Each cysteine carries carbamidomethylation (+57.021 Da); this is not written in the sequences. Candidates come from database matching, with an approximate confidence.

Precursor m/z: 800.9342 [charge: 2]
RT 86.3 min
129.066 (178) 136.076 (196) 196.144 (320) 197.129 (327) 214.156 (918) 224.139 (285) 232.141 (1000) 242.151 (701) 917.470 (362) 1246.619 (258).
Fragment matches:
m/z 214.156: a2
m/z 224.139: b2-H2O
m/z 232.141: y2
m/z 242.151: b2
m/z 917.470: y9
m/z 1246.619: y12
Leading candidate: QIIESLDTAIVADGR (0.90)
Modified residues: none
Calculated monoisotopic mass: 1599.8468 Da
Precursor error: +4.4 ppm
Bond coverage: 4 of 14
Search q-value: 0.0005
Stretches of unproven order: Q1-I2, E4-L6, D7-D13, G14-R15

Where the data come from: Material from Microbacterium sp. LEw-1055 was analysed. Recorded for this sample: strain: Viu22. Protein digestion was performed with trypsin. Acquisition was done on Q Exactive HF.